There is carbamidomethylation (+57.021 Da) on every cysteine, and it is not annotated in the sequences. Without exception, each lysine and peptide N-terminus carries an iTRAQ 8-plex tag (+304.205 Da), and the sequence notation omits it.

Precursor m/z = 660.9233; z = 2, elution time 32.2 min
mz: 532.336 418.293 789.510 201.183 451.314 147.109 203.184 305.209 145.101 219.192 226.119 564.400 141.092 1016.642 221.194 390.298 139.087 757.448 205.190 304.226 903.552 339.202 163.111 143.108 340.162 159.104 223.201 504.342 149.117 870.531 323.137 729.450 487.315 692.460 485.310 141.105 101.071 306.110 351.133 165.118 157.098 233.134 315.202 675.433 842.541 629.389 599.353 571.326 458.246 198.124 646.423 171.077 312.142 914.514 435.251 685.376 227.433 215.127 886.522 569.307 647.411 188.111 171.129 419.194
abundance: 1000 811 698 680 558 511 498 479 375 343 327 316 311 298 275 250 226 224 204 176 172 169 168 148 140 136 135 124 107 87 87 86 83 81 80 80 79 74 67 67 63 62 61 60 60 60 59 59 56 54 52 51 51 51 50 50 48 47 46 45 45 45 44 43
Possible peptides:
- LNPLGAK, 85%
Monoisotopic mass: 1319.8386 Da; Precursor error: -5.0 ppm; Intensity explained: 39%; Stretches of unproven order: L4-A6
Peak labels: y(1) = 451.31 | y(4) = 692.46 | y(5) = 789.51 | y(6) = 903.55 | b(1) = 418.29 | b(2) = 532.34 | b(3) = 629.39 | b(6) = 870.53 | y(4)-NH3 = 675.43 | y(6)-NH3 = 886.52 | a(1) = 390.30 | a(2) = 504.34 | a(6) = 842.54 | internal-PLGA = 339.20 | cleaved tag = 305.21

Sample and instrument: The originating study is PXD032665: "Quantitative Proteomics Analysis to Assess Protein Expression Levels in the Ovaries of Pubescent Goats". The sample was obtained from Capra hircus. The sample: strain: Anhui white goat; material: ovary; itraq mix: prepubertal and pubertal ovaries. Protein cleavage by trypsin. These spectra were measured on Q Exactive HF.